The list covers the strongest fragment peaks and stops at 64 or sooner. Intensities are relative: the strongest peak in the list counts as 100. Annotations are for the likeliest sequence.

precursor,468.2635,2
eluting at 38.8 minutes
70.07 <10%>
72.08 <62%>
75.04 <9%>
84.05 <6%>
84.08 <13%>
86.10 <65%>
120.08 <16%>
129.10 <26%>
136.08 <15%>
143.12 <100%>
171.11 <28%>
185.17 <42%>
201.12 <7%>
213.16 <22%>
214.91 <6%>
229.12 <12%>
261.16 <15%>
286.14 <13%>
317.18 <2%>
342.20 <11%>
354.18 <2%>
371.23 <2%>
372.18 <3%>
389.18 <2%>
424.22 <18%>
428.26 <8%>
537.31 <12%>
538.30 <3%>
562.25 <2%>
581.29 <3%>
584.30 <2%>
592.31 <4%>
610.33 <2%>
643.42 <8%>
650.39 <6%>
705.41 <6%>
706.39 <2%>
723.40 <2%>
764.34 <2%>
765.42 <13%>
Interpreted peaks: 72.08 -> imm V, 84.08 -> imm K-NH3, 86.10 -> imm L/I, 129.10 -> y1-H2O, 136.08 -> imm Y, 143.12 -> a2, 171.11 -> b2, 229.12 -> internal DI, 261.16 -> y2, 286.14 -> b3, 342.20 -> internal DII, 424.22 -> y3, 537.31 -> y4, 650.39 -> y5, 765.42 -> y6
Interpretation: AVDIIYNK (0.99)
Error: +0.1 ppm
Share of listed intensity explained: 70%
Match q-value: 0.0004
Protein match: Rhoptry neck protein 5 (PF3D7_0817700, C0H4V4)
Position in protein: 698-705
Stretches of unproven order: A1-V2, N7-K8

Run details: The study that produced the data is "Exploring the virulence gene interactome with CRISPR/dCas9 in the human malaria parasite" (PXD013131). Sample source (organism): Plasmodium falciparum 3D7. Conditions of this sample: strain: 3D7. The proteins were cleaved with trypsin. Instrument = Q Exactive HF-X; fragmentation = HCD.